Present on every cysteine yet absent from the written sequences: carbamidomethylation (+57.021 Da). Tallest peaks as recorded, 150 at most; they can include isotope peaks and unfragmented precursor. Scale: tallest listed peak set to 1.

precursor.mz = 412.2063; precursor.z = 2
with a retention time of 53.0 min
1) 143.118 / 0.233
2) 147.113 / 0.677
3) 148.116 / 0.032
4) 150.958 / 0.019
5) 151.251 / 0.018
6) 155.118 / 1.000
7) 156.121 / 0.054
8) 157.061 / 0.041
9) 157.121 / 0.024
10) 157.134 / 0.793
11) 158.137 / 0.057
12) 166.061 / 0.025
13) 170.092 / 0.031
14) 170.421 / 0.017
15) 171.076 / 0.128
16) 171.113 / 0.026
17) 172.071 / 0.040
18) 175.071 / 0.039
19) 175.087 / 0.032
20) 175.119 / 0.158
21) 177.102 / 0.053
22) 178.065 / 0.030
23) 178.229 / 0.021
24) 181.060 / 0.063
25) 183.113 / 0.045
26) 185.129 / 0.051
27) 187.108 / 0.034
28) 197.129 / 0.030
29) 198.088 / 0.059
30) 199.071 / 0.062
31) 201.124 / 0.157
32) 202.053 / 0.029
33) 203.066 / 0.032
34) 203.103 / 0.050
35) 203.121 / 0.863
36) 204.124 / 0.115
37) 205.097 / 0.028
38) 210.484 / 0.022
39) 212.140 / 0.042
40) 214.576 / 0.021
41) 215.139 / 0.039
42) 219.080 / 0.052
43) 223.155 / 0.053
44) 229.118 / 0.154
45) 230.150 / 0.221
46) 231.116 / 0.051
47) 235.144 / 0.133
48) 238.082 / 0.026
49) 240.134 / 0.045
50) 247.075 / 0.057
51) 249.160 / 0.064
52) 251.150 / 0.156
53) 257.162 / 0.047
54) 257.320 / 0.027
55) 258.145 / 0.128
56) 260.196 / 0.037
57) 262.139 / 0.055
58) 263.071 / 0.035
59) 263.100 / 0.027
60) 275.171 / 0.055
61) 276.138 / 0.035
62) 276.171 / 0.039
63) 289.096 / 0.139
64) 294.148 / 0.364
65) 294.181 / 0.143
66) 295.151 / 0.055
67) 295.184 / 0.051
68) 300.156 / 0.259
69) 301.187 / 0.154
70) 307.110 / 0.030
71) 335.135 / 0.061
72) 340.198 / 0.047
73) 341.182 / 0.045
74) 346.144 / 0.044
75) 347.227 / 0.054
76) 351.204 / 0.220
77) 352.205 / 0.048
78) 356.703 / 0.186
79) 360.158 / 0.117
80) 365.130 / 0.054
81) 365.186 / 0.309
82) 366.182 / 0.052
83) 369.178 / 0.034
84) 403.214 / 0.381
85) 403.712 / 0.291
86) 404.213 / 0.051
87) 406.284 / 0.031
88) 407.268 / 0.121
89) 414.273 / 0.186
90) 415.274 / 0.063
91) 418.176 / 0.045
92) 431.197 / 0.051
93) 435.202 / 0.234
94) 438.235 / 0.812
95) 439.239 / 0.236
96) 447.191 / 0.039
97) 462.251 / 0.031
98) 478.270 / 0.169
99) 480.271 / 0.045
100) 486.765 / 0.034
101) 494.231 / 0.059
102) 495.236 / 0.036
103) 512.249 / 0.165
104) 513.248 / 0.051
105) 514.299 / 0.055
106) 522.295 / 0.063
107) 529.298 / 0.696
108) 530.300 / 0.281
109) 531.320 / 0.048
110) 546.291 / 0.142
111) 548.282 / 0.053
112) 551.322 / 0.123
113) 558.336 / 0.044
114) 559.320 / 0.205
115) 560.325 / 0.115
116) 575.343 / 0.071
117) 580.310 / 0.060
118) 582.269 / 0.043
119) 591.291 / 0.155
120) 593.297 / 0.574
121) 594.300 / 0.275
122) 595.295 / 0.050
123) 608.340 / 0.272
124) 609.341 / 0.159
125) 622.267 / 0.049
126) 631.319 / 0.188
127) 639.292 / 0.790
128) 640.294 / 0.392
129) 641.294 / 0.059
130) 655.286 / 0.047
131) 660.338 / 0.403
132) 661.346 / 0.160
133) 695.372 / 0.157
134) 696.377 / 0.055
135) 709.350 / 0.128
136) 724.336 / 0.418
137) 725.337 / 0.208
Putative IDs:
  VMDLAM(ox)K, probability 98%
Modifications: oxidation on M6
Molecular formula: C34H62N8O11S2
Matched intensity: 37%
Cleavages seen: 6 of 6
Measured neutral mass: 822.398 Da
Peaks accounted for:
a2 203.121
y5-CH4SO 529.298
y1 147.113
y5 593.297
y6 724.336
y6-CH4SO 660.338
y2 294.148
y3 365.186
y5-CH4SO+i 530.300
y5+i 594.300
int. DLA 300.156
y2-CH4SO 230.150
y6+i 725.337
y4-CH4SO 414.273
y4 478.270
b5-H2O 512.249
y6-CH4SO+i 661.346
y3-CH4SO 301.187
int. MDL 360.158
a2+i 204.124
y4-CH4SO+i 415.274
y2+i 295.151
b5-H2O+i 513.248
int. MDLA 431.197
b2 231.116
b3 346.144
int. DLAM(ox) 447.191
y2-H2O 276.138
y1+i 148.116
Looks chimeric with: QSGLSGFK/2 at m/z 412.22, with y2 294.181, y3 351.204, y4 438.235, y5 551.322, y6 608.340, y7 695.372

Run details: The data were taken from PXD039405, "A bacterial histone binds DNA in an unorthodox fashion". Experimental condition: organism: Bdellovibrio bacteriovorus; material: cells; extract: whole cell extract; method: Q Exactive, HCD, 120 min gradient. The sample was digested using trypsin. Method used for fragmentation: HCD.